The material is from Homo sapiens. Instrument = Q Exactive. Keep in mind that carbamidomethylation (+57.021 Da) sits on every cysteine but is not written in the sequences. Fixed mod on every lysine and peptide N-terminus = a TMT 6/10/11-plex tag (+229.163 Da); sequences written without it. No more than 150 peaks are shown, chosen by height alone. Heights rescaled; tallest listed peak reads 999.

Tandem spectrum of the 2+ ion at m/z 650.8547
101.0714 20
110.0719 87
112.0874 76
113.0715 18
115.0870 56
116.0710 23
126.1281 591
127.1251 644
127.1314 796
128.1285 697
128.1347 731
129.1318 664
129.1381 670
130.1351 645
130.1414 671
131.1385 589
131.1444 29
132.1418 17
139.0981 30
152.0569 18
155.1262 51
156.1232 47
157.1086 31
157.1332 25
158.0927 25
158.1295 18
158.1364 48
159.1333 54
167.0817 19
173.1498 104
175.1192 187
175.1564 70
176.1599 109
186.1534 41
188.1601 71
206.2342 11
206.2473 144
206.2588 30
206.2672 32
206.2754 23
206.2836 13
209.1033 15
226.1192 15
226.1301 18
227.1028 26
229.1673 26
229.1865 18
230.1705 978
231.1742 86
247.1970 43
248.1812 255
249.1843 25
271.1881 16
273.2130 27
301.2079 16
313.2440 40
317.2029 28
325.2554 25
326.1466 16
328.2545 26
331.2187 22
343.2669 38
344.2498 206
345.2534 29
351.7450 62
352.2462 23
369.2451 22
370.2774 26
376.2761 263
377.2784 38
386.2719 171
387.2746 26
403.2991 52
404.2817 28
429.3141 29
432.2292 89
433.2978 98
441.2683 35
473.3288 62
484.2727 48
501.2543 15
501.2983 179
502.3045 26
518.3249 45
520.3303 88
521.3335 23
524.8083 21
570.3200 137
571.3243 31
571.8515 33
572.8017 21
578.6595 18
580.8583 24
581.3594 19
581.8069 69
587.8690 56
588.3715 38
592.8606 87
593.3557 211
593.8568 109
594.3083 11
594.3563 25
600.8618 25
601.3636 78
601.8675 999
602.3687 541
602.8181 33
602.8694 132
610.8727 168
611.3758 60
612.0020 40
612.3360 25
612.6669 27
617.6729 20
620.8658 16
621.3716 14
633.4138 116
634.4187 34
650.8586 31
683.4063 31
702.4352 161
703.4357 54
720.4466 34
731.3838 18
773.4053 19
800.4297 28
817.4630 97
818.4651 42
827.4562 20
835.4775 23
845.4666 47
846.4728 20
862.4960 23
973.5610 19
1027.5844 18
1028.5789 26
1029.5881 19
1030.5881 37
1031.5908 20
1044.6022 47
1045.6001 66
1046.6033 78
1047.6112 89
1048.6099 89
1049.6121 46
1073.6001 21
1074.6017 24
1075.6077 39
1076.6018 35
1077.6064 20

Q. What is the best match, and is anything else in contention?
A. RDS(ph)LSGK, probability 99%

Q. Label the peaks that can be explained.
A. [(376.28, "y1"), (433.30, "y2"), (520.33, "y3"), (633.41, "y4"), (386.27, "b1"), (501.30, "b2"), (702.44, "y5-H3PO4"), (817.46, "y6-H3PO4"), (484.27, "b2-NH3"), (570.32, "b3-H3PO4"), (683.41, "b4-H3PO4"), (827.46, "b6-H3PO4"), (601.87, "precursor-H3PO4^2+"), (650.86, "precursor^2+"), (112.09, "imm(R-NH3)"), (230.17, "tag ion"), (126.13, "tag reporter"), (127.13, "tag reporter"), (127.13, "tag reporter"), (128.13, "tag reporter"), (128.13, "tag reporter"), (129.13, "tag reporter"), (129.14, "tag reporter"), (130.14, "tag reporter"), (130.14, "tag reporter"), (131.14, "tag reporter"), (131.14, "tag reporter"), (132.14, "tag reporter 13C"), (231.17, "tag ion 13C"), (377.28, "y1 13C"), (387.27, "b1 13C"), (502.30, "b2 13C"), (521.33, "y3 13C"), (571.32, "b3-H3PO4 13C"), (602.37, "precursor-H3PO4^2+ 13C"), (602.87, "precursor-H3PO4^2+ 13C2"), (634.42, "y4 13C"), (703.44, "y5-H3PO4 13C"), (818.47, "y6-H3PO4 13C")]

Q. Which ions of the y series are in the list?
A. y1, y2, y3 and y4.

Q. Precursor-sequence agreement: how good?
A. A theoretical m/z of 650.8550 puts the error at -0.4 ppm.

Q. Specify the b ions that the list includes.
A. b1 and b2.

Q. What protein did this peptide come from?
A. Kinesin-associated protein 3 (KIFAP3, Q92845), residues 100 to 106.